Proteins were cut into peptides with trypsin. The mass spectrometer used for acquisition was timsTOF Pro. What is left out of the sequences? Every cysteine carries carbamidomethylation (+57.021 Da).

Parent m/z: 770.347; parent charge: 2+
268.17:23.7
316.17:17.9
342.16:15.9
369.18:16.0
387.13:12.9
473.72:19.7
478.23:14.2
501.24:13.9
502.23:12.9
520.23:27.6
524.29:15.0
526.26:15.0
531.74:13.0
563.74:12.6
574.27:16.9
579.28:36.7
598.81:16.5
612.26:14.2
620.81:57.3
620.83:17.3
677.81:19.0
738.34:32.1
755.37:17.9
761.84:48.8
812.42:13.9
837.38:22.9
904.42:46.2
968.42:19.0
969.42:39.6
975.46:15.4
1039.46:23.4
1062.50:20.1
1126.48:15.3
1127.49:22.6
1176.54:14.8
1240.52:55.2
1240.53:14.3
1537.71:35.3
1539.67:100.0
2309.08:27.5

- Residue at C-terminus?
  Arginine, R.

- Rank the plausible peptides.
  1) DALNSAMEEEM[Oxidation]KR (95%)

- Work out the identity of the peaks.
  {"prec": 1539.67, "prec-NH3++": 761.84, "y7-CH4SO": 904.42, "y4": 579.28, "prec-CH4SO++": 738.34, "y8++": 520.23, "y8": 1039.46, "y6": 837.38, "y7": 968.42, "y8-CH4SO": 975.46, "y9": 1126.48, "y10": 1240.53, "y10-NH3++": 612.26, "y9++": 563.74}

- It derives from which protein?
  Pyruvate dehydrogenase E1 component subunit beta, mitochondrial (pdb1, Q09171), residues 42 to 54.

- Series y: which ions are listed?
  y4, y6, y7, y8, y9 and y10.

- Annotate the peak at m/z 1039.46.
  m/z 1039.46, ion y8, the last 8 residues (AMEEEMKR), charge 1+.